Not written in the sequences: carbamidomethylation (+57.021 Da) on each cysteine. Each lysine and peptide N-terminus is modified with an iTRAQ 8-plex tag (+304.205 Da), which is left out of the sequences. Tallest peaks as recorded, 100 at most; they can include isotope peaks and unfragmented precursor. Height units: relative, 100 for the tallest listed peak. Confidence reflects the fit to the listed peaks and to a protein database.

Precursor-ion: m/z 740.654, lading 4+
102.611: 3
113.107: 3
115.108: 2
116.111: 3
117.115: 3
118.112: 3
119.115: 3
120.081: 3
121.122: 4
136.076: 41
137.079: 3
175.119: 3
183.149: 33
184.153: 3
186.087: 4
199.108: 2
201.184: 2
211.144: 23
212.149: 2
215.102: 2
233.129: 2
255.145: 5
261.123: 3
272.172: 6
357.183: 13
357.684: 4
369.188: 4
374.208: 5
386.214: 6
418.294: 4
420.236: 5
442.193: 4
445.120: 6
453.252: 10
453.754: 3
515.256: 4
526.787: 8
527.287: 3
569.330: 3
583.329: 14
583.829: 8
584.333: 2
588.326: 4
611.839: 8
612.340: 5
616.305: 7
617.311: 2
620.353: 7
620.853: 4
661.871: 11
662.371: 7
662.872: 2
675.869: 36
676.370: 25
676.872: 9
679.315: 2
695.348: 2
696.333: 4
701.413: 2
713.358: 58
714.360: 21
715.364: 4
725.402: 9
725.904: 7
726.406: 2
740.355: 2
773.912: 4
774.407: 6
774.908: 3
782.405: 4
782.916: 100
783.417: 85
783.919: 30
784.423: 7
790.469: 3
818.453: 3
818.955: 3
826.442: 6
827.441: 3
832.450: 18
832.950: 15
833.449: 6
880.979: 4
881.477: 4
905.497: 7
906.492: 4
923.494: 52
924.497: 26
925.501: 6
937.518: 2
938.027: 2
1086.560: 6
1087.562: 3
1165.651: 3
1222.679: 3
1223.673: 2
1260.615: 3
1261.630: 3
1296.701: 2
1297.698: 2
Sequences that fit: {"LTRDDFLGQVDVPLYPLPTENPR": 0.99}
Modifications: only the fixed ones
Molecular formula: C127[13C]7H211N34[15N]O40
Calculated monoisotopic mass: 2958.5758 Da
Bond coverage: 20 of 22
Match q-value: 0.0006
Observed mass: 2958.587 Da
What each peak is: 113.11 is tag reporter; 115.11 is tag reporter; 116.11 is tag reporter; 117.12 is tag reporter; 118.11 is tag reporter; 119.12 is tag reporter; 121.12 is tag reporter; 136.08 is imm Y; 137.08 is imm Y+i; 175.12 is y(1); 183.15 is int. PL-CO; 184.15 is int. PL-CO+i; 186.09 is int. GQ; 199.11 is int. PT; 211.14 is int. PL; 212.15 is int. PL+i; 215.10 is int. VD; 233.13 is int. YP-CO; 255.15 is y(2)-NH3; 261.12 is int. YP; 272.17 is y(2); 357.18 is y(6)²⁺; 357.68 is y(6)²⁺+i; 369.19 is y(3)-NH3; 374.21 is int. PLY; 386.21 is y(3); 418.29 is b(1); 442.19 is int. PTEN; 453.25 is b(5)²⁺; 453.75 is b(5)²⁺+i; 515.26 is y(4); 526.79 is b(6)²⁺; 527.29 is b(6)²⁺+i; 583.33 is b(7)²⁺; 583.83 is b(7)²⁺+i; 584.33 is b(7)²⁺+2i; 611.84 is b(8)²⁺; 612.34 is b(8)²⁺+i; 616.31 is y(5); 617.31 is y(5)+i; 675.87 is b(9)²⁺; 676.37 is b(9)²⁺+i; 676.87 is b(9)²⁺+2i; 695.35 is y(6)-H2O; 696.33 is y(6)-NH3; 713.36 is y(6); 714.36 is y(6)+i; 715.36 is y(6)+2i; 725.40 is b(10)²⁺; 725.90 is b(10)²⁺+i; 726.41 is b(10)²⁺+2i; 773.91 is b(11)-H2O²⁺; 774.41 is b(11)-NH3²⁺; 774.91 is b(11)-NH3²⁺+i; 782.92 is b(11)²⁺; 783.42 is b(11)²⁺+i; 783.92 is b(11)²⁺+2i; 784.42 is b(11)²⁺+3i; 790.47 is b(4); 826.44 is y(7); 827.44 is y(7)+i; 832.45 is b(12)²⁺; 832.95 is b(12)²⁺+i; 833.45 is b(12)²⁺+2i; 880.98 is b(13)²⁺; 881.48 is b(13)²⁺+i; 905.50 is b(5); 906.49 is b(5)+i; 923.49 is y(8); 924.50 is y(8)+i; 925.50 is y(8)+2i; 937.52 is b(14)²⁺; 938.03 is b(14)²⁺+i; 1086.56 is y(9); 1087.56 is y(9)+i; 1165.65 is b(7); 1222.68 is b(8); 1223.67 is b(8)+i; 1296.70 is y(11); 1297.70 is y(11)+i

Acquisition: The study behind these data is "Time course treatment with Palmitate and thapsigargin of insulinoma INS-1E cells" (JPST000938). organism=Rattus rattus. Sample conditions: material: INS-1E insulinoma cells; strain: INS-1E. The enzyme used for digestion was trypsin. Fragment spectra were generated by HCD and measured on LTQ Orbitrap Velos.